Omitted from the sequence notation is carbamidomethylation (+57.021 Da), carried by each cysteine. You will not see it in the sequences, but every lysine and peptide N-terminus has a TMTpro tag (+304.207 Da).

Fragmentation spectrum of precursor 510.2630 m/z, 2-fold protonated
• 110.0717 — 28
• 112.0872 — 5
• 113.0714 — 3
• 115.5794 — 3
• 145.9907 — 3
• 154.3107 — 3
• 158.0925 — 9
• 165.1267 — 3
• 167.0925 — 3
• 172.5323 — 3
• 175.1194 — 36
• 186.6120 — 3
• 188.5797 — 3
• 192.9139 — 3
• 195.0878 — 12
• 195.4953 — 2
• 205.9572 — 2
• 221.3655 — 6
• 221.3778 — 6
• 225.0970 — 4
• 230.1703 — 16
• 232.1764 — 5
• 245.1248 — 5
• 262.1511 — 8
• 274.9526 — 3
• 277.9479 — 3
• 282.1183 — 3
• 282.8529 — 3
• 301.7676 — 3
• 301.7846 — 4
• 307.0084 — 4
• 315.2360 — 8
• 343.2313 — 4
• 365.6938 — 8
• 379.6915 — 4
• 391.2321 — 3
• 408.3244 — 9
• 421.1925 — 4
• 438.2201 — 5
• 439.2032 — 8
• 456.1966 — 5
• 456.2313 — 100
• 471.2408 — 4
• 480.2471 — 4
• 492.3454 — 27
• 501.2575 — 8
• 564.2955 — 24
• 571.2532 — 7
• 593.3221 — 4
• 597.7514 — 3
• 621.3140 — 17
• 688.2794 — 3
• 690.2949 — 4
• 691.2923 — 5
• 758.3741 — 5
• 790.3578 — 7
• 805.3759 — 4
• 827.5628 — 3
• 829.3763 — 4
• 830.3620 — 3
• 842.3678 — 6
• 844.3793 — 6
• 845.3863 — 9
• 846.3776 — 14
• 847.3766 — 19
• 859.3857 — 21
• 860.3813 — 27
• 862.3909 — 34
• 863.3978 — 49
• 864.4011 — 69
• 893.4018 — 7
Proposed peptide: GSDGHSR (confidence 90%)
Mods: only the fixed ones; Chemical formula: C34[13C]7H67N13[15N]2O15; Monoisotopic mass: 1018.5117 Da; Mass error: -0.2 ppm; Intensity explained: 37%; Backbone bonds with an ion: 5 of 6; Precursor neutral mass: 1018.511 Da
Labelled peaks: 110.07 (imm(H)); 112.09 (imm(R-17)); 158.09 (y1-17); 175.12 (y1); 245.12 (y2-17); 262.15 (y2); 282.12 (GHS internal); 379.69 (b5^2); 438.22 (y4-18); 439.20 (y4-17); 456.23 (y4); 501.26 (p-18^2); 564.30 (b3); 571.25 (y5); 593.32 (a4); 621.31 (b4); 758.37 (b5)

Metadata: Sample: Arabidopsis thaliana. Recorded for this sample: material: seedlings; medium: MS solid medium. Protein cleavage by trypsin. For these measurements the instrument was Q Exactive HF and fragmentation was done by HCD.